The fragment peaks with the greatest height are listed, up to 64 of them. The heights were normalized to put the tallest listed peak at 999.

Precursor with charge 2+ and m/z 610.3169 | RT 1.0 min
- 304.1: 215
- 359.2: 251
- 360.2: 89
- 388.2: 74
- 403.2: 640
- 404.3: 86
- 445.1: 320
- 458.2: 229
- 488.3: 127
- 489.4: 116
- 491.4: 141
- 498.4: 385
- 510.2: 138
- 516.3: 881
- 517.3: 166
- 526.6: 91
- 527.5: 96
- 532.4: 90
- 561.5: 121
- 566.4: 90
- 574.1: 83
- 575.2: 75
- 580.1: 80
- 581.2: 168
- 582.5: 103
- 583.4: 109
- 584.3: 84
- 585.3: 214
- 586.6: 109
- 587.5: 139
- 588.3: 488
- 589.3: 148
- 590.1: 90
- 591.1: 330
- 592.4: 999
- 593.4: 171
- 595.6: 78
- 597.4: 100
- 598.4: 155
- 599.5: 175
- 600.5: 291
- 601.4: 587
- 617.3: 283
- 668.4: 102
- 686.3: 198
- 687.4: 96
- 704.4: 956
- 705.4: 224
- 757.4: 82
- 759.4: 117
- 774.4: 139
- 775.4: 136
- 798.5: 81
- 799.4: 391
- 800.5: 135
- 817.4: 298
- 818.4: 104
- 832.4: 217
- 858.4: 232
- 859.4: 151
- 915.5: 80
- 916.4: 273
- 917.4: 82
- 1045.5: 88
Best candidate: [Gln->pyro-Glu]-QLYGASTIVER (0.99)
Calculated monoisotopic mass: 1218.6245 Da
Share of listed intensity explained: 51%
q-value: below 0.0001
Stretches of unproven order: Q1-L2, T7-I8
Matched peaks:
- 304.1: 215 (y2)
- 359.2: 251 (unknown)
- 360.2: 89 (unknown)
- 388.2: 74 (b3)
- 403.2: 640 (y3)
- 404.3: 86 (y3 13C)
- 445.1: 320 (b4)
- 458.2: 229 (unknown)
- 488.3: 127 (unknown)
- 489.4: 116 (unknown)
- 491.4: 141 (unknown)
- 498.4: 385 (y9^2+)
- 510.2: 138 (unknown)
- 516.3: 881 (y4 or b5)
- 517.3: 166 (unknown)
- 526.6: 91 (unknown)
- 527.5: 96 (unknown)
- 532.4: 90 (unknown)
- 561.5: 121 (unknown)
- 566.4: 90 (unknown)
- 574.1: 83 (unknown)
- 575.2: 75 (unknown)
- 580.1: 80 (unknown)
- 581.2: 168 (unknown)
- 582.5: 103 (unknown)
- 583.4: 109 (unknown)
- 584.3: 84 (unknown)
- 585.3: 214 (b6-18)
- 586.6: 109 (unknown)
- 587.5: 139 (unknown)
- 588.3: 488 (unknown)
- 589.3: 148 (unknown)
- 590.1: 90 (unknown)
- 591.1: 330 (unknown)
- 592.4: 999 (unknown)
- 593.4: 171 (unknown)
- 595.6: 78 (unknown)
- 597.4: 100 (unknown)
- 598.4: 155 (unknown)
- 599.5: 175 (unknown)
- 600.5: 291 (unknown)
- 601.4: 587 (prec-18^2+)
- 617.3: 283 (y5)
- 668.4: 102 (unknown)
- 686.3: 198 (b7-18 or y6-18)
- 687.4: 96 (unknown)
- 704.4: 956 (y6)
- 705.4: 224 (y6 13C)
- 757.4: 82 (y7-18)
- 759.4: 117 (unknown)
- 774.4: 139 (unknown)
- 775.4: 136 (y7)
- 798.5: 81 (unknown)
- 799.4: 391 (b8-18)
- 800.5: 135 (b8-18 13C)
- 817.4: 298 (b8)
- 818.4: 104 (b8 13C)
- 832.4: 217 (y8)
- 858.4: 232 (unknown)
- 859.4: 151 (unknown)
- 915.5: 80 (unknown)
- 916.4: 273 (b9)
- 917.4: 82 (b9 13C)
- 1045.5: 88 (b10)

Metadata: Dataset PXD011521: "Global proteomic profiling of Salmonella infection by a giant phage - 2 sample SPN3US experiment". Protease used: trypsin. Acquisition instrument: LTQ Orbitrap Velos. The fragment scans are low resolution (about ±0.5 m/z).